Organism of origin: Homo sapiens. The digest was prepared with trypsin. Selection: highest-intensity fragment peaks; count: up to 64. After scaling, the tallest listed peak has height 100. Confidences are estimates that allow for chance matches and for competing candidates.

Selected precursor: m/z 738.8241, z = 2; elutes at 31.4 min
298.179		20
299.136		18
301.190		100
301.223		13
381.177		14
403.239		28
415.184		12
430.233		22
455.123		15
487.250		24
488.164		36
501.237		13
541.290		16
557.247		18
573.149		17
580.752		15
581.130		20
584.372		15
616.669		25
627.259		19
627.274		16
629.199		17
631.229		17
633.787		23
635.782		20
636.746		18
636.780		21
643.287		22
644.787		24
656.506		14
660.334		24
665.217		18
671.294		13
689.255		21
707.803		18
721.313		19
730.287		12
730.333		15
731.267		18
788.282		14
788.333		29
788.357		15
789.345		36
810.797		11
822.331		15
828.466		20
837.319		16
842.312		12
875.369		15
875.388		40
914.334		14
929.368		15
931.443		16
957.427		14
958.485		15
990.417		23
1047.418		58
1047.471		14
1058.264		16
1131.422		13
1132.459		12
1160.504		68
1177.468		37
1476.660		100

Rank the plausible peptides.
TSQLGDSPFY[Phospho]PGK (almost certain)

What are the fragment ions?
299.136  b3-H2O
301.190  y3
430.233  b4
487.250  b5
580.752  y10²⁺
635.782  y11-H2O²⁺
644.787  y11²⁺
671.294  b7-H2O
788.333  y6
875.369  y7
1047.418  y9
1160.504  y10

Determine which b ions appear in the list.
b4 and b5.

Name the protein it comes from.
Nuclear pore complex protein Nup153 (NUP153, P49790), residues 251 to 263.

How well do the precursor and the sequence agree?
The mass error is +0.2 ppm, as the calculated m/z is 738.8240.

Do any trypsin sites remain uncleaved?
There are none.